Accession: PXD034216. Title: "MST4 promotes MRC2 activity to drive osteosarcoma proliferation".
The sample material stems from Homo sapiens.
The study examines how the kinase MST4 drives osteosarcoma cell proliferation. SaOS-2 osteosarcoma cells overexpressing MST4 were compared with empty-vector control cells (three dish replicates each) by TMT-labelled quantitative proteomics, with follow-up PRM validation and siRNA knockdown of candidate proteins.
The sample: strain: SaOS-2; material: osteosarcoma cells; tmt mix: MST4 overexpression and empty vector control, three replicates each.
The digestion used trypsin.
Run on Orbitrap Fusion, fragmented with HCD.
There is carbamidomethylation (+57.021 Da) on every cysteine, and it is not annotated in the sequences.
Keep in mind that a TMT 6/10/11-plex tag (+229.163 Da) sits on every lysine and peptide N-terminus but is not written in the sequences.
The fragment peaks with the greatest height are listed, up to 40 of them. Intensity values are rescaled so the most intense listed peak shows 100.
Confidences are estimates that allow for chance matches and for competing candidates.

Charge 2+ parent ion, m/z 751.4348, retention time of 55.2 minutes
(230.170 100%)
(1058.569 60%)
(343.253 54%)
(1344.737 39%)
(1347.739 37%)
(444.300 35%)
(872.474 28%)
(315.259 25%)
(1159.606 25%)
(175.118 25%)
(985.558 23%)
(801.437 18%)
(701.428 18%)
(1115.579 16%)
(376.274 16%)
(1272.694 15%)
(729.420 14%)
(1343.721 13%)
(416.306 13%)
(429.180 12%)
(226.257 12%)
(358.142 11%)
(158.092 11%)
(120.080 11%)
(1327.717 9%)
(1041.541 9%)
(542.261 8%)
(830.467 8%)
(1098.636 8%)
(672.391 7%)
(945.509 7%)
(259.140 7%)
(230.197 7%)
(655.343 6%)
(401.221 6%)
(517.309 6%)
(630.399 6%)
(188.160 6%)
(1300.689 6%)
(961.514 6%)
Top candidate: LTPMEALLQTR (prob. 99%)
Modifications: only the fixed ones
Mass error: +0.9 ppm
Intensity explained: 71%
Backbone bonds with an ion: 9 of 10
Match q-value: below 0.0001
From protein: Dual E2 ubiquitin-conjugating enzyme/E3 ubiquitin-protein ligase BIRC6 (BIRC6, Q9NR09)
Location: 1485-1495
Taxon: Homo sapiens
Fragment annotation: 158.09 (y1-NH3); 175.12 (y1); 230.17 (whole tag); 259.14 (y2-NH3); 315.26 (a1); 343.25 (b1); 358.14 (internal PME); 416.31 (a2); 429.18 (internal PMEA); 444.30 (b2); 517.31 (y4); 542.26 (internal PMEAL); 630.40 (y5); 655.34 (internal PMEALL); 672.39 (b4); 701.43 (y6); 801.44 (b5); 830.47 (y7); 872.47 (b6); 961.51 (y8); 985.56 (b7); 1041.54 (y9-NH3); 1058.57 (y9); 1098.64 (b8); 1159.61 (y10)